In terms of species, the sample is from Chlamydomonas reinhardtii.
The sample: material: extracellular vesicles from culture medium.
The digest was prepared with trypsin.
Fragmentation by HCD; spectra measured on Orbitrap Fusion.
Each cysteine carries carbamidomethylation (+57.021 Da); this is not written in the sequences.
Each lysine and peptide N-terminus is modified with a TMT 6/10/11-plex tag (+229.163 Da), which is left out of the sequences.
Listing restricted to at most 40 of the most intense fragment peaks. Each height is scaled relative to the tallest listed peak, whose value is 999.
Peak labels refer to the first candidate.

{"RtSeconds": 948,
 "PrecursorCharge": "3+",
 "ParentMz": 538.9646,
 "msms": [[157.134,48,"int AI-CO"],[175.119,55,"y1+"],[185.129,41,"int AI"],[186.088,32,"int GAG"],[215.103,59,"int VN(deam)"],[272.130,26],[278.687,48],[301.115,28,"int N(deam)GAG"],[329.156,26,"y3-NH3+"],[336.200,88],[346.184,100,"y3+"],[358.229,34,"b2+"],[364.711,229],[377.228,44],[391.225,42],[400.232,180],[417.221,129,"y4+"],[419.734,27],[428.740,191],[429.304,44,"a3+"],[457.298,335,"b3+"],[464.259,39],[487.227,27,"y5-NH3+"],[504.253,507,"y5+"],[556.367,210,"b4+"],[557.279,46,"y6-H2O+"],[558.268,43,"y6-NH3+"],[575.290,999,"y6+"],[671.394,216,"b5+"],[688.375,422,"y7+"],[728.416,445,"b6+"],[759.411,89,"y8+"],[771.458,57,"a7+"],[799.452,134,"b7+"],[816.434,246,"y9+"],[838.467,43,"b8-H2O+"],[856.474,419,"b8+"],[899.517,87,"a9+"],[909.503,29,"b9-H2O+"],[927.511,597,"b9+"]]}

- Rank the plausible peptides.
  AGVVN(deam)GAGAIASAGNR - 99%